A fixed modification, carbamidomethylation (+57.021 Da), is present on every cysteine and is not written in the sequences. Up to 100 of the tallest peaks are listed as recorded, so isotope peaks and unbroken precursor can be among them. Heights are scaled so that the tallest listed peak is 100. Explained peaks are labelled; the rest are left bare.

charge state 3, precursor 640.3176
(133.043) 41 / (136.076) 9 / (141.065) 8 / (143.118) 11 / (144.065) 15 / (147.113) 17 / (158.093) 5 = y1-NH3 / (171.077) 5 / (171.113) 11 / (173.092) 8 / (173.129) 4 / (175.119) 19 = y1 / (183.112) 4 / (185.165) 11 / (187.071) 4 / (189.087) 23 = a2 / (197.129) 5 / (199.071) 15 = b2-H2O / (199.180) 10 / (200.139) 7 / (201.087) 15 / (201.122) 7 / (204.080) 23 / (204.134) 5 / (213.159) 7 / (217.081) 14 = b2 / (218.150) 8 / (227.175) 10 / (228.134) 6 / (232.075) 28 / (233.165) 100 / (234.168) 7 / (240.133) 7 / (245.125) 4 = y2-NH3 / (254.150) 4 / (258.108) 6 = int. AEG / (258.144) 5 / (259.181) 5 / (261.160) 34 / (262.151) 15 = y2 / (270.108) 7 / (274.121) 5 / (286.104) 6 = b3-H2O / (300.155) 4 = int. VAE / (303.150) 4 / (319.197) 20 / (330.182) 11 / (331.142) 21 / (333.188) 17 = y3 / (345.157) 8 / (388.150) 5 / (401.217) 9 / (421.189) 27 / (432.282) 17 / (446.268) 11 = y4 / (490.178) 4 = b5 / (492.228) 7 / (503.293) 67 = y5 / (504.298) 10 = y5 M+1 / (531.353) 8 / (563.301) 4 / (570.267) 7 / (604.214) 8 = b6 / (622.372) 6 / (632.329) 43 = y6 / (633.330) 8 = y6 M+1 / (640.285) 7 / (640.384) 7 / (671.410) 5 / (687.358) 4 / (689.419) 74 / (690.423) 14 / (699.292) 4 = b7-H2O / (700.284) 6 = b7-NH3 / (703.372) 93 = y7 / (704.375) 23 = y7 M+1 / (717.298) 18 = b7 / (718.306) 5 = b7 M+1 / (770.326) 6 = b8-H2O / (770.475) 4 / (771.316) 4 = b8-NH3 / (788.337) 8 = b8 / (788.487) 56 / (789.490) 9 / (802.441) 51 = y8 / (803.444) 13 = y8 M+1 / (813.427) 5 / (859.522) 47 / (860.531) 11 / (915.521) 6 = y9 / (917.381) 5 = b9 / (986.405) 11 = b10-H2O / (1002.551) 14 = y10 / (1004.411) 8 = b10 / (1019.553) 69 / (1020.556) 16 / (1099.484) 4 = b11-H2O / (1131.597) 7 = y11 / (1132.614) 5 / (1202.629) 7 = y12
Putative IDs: {"DTSGENIAESLVAEGLASR": 0.99}
Elemental formula: C78H131N23O33
Precursor error: +1.6 ppm
Explained intensity: 38%
Bond coverage: 15 of 18
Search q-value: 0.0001
Measured neutral mass: 1917.931 Da
Probably mixed in: FLCAVGTVLTAK (2+, m/z 640.36): 147.11: y1; 218.15: y2; 261.16: b2; 319.20: y3; 421.19: b3; 432.28: y4; 492.23: b4; 689.42: y7; 788.49: y8; 859.52: y9; 1019.55: y10

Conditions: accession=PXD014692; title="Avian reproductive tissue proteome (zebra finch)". Sample: Taeniopygia guttata. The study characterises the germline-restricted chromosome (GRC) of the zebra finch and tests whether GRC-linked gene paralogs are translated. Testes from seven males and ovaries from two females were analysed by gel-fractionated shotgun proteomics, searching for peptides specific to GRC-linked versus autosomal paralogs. Sample details: run type: fraction series; extract: RIPA buffer protein extract, SDS-PAGE in-gel tryptic digest. Protease used: trypsin. Setup: Q Exactive, HCD.